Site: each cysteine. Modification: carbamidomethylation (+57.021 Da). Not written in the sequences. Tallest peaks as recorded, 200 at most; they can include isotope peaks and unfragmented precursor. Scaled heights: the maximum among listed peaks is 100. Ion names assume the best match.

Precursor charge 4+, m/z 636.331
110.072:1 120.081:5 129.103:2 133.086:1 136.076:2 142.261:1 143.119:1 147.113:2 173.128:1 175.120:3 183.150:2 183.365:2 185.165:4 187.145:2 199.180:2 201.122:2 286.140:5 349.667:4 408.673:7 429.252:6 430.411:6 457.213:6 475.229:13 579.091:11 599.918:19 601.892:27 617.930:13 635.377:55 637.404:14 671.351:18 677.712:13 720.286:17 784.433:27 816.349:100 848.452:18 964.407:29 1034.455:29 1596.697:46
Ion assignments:
mz,ion
175.120,y1
475.229,y4
816.349,y7
408.673,y7(2+)
1034.455,y9
671.351,b6
784.433,b7
457.213,y4-18
286.140,internal-LGD
429.252,internal-PAFI
120.081,immonium F
Candidates: {"QNPAFIIVLGDLVQAFPEDEGNR": 0.90}
Formula: C114H176N30O36
Bonds covered: 6 of 22
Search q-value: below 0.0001
Precursor neutral mass: 2541.295 Da
Order not shown by the fragments: Q1-I6, V8-Q14, A15-F16, P17-D19, E20-N22

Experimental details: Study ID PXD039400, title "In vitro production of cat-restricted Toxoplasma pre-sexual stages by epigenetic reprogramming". Species listed for the study: Homo sapiens and Toxoplasma gondii RH. The sample: strain: RH AP2XII-1 mAID / AP2XI-2 mAID; material: infected human foreskin fibroblast cells; genotype: AP2XII-1 and AP2XI-2 conditional double knockdown (auxin-inducible degron); treatment: indole-3-acetic acid (AP2 depletion); time: 48 h; medium: DMEM with 10% fetal bovine serum. Protein cleavage by trypsin. Instrument of acquisition: Q Exactive HF.